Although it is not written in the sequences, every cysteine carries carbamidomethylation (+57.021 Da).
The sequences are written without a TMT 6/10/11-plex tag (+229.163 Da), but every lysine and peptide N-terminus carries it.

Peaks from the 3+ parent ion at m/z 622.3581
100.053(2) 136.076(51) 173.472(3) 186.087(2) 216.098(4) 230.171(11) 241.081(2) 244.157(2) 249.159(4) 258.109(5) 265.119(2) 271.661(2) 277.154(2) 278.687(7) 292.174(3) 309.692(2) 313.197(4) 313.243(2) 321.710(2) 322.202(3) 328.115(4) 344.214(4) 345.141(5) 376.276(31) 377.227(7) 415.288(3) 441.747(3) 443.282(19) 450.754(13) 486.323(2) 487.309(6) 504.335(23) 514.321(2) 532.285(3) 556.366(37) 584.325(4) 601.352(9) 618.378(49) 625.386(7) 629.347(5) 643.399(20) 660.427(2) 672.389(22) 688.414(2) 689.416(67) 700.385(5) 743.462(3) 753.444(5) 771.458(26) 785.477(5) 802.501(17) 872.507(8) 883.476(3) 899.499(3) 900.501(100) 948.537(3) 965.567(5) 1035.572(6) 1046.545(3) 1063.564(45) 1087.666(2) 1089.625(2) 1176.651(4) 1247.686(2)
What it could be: {"NVLSQEYIANQK": "99%"}
Modified residues: only the fixed ones | Formula: C77[13C]8H139N19[15N]2O25 | Calculated mass: 1864.0460 Da | Precursor error: +3.5 ppm | Intensity explained: 88% | Organism: Chlamydomonas reinhardtii | Measured neutral mass: 1864.052 Da | Stretches of unproven order: none
Marked peaks:
- 900.501: b6
- 689.416: y4
- 136.076: imm. Y
- 618.378: y3
- 1063.564: b7
- 556.366: b3
- 376.276: y1
- 771.458: b5
- 504.335: y2
- 672.389: y4-NH3
- 643.399: b4
- 443.282: b2
- 802.501: y5
- 230.171: cleaved tag
- 601.352: y3-NH3
- 872.507: a6
- 625.386: b4-H2O
- 487.309: y2-NH3
- 1035.572: a7
- 785.477: y5-NH3
- 345.141: internal SQE
- 258.109: internal QE
- 965.567: y6
- 753.444: b5-H2O
- 1176.651: b8
- 216.098: internal SQ
- 249.159: internal YI-CO
- 344.214: b1
- 1046.545: b7-NH3
- 883.476: b6-NH3
- 948.537: y6-NH3
- 743.462: a5
- 415.288: a2
- 186.087: internal AN
- 309.692: y3 2+
- 486.323: y2-H2O
- 1247.686: b9
- 277.154: internal YI
- 244.157: y2-NH3 2+

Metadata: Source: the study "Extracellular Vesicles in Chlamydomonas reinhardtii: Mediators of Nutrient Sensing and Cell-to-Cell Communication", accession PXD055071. The sample originates from Chlamydomonas reinhardtii. Conditions of this sample: material: extracellular vesicles from culture medium. The digesting enzyme was trypsin. Fragment spectra were generated by HCD and measured on Orbitrap Fusion.